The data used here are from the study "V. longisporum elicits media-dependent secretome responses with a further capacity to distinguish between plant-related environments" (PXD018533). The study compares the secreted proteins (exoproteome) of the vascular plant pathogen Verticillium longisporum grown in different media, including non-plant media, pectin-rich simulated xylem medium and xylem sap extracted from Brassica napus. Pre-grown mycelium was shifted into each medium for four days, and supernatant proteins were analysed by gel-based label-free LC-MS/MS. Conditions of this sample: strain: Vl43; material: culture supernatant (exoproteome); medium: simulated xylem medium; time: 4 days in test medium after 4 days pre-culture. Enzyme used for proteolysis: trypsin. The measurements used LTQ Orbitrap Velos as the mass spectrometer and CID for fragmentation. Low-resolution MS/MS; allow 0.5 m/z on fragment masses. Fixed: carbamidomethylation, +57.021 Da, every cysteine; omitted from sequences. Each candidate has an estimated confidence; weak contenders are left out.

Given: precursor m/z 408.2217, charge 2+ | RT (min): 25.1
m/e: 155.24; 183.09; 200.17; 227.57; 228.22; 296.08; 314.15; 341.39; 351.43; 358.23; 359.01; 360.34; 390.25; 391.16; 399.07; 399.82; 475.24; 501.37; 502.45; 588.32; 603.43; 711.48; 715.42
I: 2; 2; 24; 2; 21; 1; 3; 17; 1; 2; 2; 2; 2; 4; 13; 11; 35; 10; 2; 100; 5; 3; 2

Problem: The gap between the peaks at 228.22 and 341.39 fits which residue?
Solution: The spacing of 113.17 matches leucine or isoleucine (L/I), whose residue mass is 113.08.

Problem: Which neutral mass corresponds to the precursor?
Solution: By the relation M = (m/z − 1.00728) × 2, M is 814.429 Da.

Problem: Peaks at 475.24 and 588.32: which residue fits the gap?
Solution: gap=113.08; residue=leucine or isoleucine (L/I); residue mass=113.08

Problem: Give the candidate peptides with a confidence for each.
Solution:
- NLLDNAR [near certain, 98%]

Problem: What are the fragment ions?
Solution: 360.34 is y3; 475.24 is y4; 588.32 is y5; 228.22 is b2; 341.39 is b3; 200.17 is a2; 399.07 is precursor-H2O^2